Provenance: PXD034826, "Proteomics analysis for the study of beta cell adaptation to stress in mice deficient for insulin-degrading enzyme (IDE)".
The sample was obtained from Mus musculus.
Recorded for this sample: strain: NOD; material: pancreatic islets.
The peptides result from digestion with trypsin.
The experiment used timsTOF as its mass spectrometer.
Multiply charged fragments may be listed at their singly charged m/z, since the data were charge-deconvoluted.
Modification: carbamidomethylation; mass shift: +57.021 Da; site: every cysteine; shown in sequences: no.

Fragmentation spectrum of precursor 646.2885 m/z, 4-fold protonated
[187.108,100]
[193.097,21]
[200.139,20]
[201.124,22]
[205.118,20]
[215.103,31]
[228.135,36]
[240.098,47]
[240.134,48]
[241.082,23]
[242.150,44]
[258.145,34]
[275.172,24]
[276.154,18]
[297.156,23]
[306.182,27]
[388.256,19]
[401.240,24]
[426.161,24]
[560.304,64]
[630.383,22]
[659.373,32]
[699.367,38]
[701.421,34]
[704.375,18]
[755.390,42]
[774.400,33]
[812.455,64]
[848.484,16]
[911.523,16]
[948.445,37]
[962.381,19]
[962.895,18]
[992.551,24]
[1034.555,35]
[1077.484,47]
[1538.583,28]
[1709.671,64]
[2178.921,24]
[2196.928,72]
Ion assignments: 275.172 -> y2, 388.256 -> y3, 560.304 -> y5, 659.373 -> y6, 774.400 -> y7, 2196.928 -> y20, 258.145 -> b3, 1709.671 -> b16, 962.381 -> b18++, 962.895 -> y17-NH3++, 2178.921 -> y20-H2O, 240.134 -> b3-H2O
Candidates:
1. GSLQPGTSHVNEFDSDVDVGDLQK with a calcium ion in place of two protons (+37.947 Da); the site is not settled, probability 40%
2. none of these, probability 60%
Neutral mass: 2581.125 Da